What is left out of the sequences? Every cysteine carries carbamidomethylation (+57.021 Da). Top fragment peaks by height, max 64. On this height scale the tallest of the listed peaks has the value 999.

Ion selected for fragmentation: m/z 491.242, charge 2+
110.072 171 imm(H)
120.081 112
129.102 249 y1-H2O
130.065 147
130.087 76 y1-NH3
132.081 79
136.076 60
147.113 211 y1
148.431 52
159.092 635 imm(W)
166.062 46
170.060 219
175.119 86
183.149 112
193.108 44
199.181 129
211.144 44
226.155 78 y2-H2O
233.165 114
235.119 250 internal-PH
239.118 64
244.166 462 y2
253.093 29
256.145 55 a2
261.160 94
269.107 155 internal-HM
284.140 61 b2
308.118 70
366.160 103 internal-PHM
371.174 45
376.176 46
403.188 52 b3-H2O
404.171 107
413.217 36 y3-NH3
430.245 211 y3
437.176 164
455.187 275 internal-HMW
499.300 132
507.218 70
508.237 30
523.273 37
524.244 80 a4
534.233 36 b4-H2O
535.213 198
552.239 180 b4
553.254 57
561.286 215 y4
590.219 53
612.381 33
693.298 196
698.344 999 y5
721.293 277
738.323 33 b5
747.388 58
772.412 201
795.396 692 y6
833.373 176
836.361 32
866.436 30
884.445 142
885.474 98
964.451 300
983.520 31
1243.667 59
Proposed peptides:
  WPHMWPK 99%
Modified residues: none | Calculated monoisotopic mass: 980.4691 Da | Explained intensity: 57% | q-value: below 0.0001 | Observed mass: 980.469 Da | Order taken from the database: none

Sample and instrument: Recorded for this sample: organism: Cuerna striata; material: spermatostyles (pooled from several males); extract: SDS-PAGE gel slice, in-gel tryptic digest; fraction: gel slice 2. The enzyme used for digestion was trypsin. The instrument used was Orbitrap Fusion Lumos.